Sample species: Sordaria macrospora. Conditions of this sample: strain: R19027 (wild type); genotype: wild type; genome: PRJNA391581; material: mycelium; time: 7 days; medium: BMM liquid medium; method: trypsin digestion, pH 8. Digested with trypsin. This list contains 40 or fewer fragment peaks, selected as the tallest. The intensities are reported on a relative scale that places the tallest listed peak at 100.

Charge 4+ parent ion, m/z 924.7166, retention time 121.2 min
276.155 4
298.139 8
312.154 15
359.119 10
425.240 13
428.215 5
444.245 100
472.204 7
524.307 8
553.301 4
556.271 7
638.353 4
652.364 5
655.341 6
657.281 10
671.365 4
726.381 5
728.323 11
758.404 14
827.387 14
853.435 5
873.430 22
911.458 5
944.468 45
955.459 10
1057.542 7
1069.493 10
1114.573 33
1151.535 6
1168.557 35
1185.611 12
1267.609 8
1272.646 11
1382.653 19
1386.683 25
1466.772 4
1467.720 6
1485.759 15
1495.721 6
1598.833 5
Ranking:
1. DGN(deam)AINAAVQNVVDLYGAPDVLVNSAGIADSNIPAEK	0.95
Mods: deamidation on N3 | Explained intensity: 88% | Cleavages seen: 22 of 36 | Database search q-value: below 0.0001 | Protein match: D-arabinitol 2-dehydrogenase (SMACR_06320, A0A8S8ZYX7) | Protein positions: 177-213 | Organism: Sordaria macrospora | Residues whose order the peaks leave open: D1-A4, N6-A7, Q10-N11, V13-D14, Y16-V21, N32-I33, P34-A35, E36-K37
Ion assignments: 276.155 [y2] | 298.139 [int PAE] | 312.154 [int PDV] | 359.119 [b4] | 425.240 [int PDVL] | 428.215 [y8-H2O²⁺] | 444.245 [y4] | 472.204 [b5] | 524.307 [int PDVLV] | 638.353 [int PDVLVN] | 657.281 [b7] | 671.365 [y6] | 728.323 [b8] | 758.404 [y7] | 827.387 [b9] | 873.430 [y8] | 944.468 [y9] | 1057.542 [y10] | 1069.493 [b11] | 1114.573 [y11] | 1151.535 [b12-NH3] | 1168.557 [b12] | 1185.611 [y12] | 1272.646 [y13] | 1382.653 [b14] | 1386.683 [y14] | 1485.759 [y15] | 1495.721 [b15] | 1598.833 [y16]